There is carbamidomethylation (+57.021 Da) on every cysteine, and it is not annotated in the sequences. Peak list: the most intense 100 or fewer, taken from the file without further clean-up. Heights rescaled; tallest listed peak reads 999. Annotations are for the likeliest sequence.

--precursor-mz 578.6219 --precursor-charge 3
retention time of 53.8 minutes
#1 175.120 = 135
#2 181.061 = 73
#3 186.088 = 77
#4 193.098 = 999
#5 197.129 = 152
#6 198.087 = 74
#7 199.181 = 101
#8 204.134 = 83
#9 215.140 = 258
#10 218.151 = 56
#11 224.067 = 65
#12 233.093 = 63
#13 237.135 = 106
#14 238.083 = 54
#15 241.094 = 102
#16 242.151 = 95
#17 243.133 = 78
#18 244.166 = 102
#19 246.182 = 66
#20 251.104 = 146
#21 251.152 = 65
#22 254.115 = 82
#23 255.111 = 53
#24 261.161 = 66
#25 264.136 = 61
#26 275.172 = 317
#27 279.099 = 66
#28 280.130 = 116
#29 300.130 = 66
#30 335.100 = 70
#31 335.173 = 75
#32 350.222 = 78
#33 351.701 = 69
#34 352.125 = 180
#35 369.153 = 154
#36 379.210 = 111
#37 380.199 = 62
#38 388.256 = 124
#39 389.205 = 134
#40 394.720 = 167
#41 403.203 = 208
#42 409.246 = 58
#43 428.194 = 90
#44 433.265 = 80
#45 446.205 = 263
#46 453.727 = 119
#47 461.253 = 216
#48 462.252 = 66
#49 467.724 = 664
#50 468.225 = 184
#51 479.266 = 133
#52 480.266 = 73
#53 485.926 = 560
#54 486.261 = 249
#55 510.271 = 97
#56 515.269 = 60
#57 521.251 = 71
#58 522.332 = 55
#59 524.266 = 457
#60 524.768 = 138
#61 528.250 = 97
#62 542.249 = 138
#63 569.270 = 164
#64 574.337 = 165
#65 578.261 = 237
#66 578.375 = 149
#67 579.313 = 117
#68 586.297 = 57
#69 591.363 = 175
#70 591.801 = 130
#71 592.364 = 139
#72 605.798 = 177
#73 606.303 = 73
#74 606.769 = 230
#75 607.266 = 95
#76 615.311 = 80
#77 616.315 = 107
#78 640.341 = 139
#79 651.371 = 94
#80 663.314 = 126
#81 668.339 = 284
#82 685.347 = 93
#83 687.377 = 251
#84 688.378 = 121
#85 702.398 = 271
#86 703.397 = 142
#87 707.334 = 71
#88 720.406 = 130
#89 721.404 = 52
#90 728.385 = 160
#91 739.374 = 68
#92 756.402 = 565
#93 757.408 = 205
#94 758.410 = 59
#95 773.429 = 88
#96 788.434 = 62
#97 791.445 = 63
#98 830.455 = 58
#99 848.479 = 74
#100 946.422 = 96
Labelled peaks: y2 246.18, a2 251.10, b2 279.10, y6²⁺ 394.72, y3 409.25, y12³⁺ 485.93, y12³⁺ iso1 486.26, y4 522.33, y13³⁺ 524.27, b9²⁺ 542.25, b10²⁺ 606.77, b10²⁺ iso1 607.27, y5 651.37, b11²⁺ 663.31, y12²⁺ 728.39, y6 788.43, b8 946.42
Peptide: YDPREEGVHELYVK (90%)
Formula: C78H116N20O25
Explained intensity: 20%
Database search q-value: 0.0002
Residues the ladder does not order: P3-V8, V13-K14

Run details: The sample derives from Bombyx mori. Digestion: trypsin. Acquisition: HCD on Orbitrap Exploris 480.